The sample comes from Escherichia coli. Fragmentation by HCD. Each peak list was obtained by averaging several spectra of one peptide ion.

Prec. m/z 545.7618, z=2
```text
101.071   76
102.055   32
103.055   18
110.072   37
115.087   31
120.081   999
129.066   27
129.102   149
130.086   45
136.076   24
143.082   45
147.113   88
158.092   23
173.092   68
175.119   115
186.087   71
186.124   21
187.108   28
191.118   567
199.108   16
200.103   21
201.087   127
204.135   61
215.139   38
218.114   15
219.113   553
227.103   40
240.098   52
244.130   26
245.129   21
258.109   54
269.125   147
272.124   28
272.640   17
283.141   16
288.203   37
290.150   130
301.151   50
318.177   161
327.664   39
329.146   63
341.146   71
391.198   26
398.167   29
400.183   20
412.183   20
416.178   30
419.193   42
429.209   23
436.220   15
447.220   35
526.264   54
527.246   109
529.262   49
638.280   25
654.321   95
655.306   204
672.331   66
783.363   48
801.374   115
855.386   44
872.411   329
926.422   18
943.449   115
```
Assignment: FAAEQPENGK (confident, 99%)
Molecular formula: C47H71N13O17
Explained intensity: 86%
Protein: Respiratory nitrate reductase 1 alpha chain (narG, P09152)
Position in protein: 695-704
Taxon: Escherichia coli
Residues the ladder does not order: none
Fragment ions: 147.113 = y1 +K | 204.135 = y2 +G | 318.177 = y3 +N | 447.220 = y4 +E | 272.640 = y5^2 +P | 672.331 = y6 +Q | 801.374 = y7 +E | 872.411 = y8 +A | 943.449 = y9 +A | 219.113 = b2 +FA | 290.150 = b3 +A | 419.193 = b4 +E | 129.102 = y1-18 | 130.086 = y1-17 | 186.124 = y2-18 | 187.108 = y2-17 | 301.151 = y3-17 | 429.209 = y4-18 | 526.264 = y5-18 | 527.246 = y5-17 | 654.321 = y6-18 | 655.306 = y6-17 | 327.664 = y6-18^2 | 783.363 = y7-18 | 855.386 = y8-17 | 191.118 = a2 | 391.198 = a4 | 115.087 = internal AA-28 | 143.082 = internal AA | 173.092 = internal AE-28 | 199.108 = internal PE-28 | 201.087 = internal AE | 227.103 = internal PE | 240.098 = internal EQ-18 | 258.109 = internal EQ | 272.124 = internal AAE | 329.146 = internal AEQ | 341.146 = internal PEN | 398.167 = internal PENG | 400.183 = internal AAEQ | 101.071 = imm Q | 102.055 = imm E | 120.081 = imm F